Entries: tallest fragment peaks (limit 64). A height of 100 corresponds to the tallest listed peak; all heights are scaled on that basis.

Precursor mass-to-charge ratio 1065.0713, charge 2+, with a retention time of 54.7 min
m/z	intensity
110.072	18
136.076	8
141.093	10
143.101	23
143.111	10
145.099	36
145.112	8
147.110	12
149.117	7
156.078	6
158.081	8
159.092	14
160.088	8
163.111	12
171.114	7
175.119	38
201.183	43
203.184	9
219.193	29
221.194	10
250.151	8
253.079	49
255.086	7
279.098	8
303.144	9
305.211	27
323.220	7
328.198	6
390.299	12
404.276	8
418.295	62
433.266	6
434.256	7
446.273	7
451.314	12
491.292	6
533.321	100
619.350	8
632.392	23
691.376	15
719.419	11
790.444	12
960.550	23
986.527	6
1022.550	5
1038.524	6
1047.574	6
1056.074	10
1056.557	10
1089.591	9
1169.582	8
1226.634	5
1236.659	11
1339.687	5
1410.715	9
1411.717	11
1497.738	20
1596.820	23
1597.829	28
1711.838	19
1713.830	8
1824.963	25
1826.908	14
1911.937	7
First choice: [iTRAQ8plex]-LDVSSSFEGLVSASTGIR
How sure: firm
Elemental formula: C85[13C]7H153N24[15N]O32
Monoisotopic mass: 2128.1319 Da
Protein match: Vitellogenin domain-containing protein (C7M84_007465, A0A423TC99)
Location: 1478-1495
Order not shown by the fragments: S12-A13, T15-I17
Peak assignments:
110.072	18	?
136.076	8	?
141.093	10	?
143.101	23	?
143.111	10	?
145.099	36	?
145.112	8	?
147.110	12	?
149.117	7	?
156.078	6	?
158.081	8	?
159.092	14	?
160.088	8	?
163.111	12	?
171.114	7	GL internal
175.119	38	y1
201.183	43	?
203.184	9	?
219.193	29	?
221.194	10	?
250.151	8	?
253.079	49	?
255.086	7	?
279.098	8	?
303.144	9	?
305.211	27	intact tag
323.220	7	?
328.198	6	y3-NH3
390.299	12	a1
404.276	8	?
418.295	62	b1
433.266	6	?
434.256	7	?
446.273	7	y4
451.314	12	?
491.292	6	?
533.321	100	b2
619.350	8	?
632.392	23	b3
691.376	15	y7
719.419	11	b4
790.444	12	y8
960.550	23	y10
986.527	6	?
1022.550	5	b7-H2O
1038.524	6	?
1047.574	6	?
1056.074	10	parent-H2O²⁺
1056.557	10	parent-NH3²⁺
1089.591	9	y11
1169.582	8	b8
1226.634	5	b9
1236.659	11	y12
1339.687	5	b10
1410.715	9	y14
1411.717	11	y14 M+1
1497.738	20	y15
1596.820	23	b13
1597.829	28	b13 M+1
1711.838	19	y17
1713.830	8	?
1824.963	25	?
1826.908	14	?
1911.937	7	?

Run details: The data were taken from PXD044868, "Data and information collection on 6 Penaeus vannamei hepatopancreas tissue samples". The sample was sourced from Penaeus vannamei. Digestion was done with trypsin. Recorded on Q Exactive HF.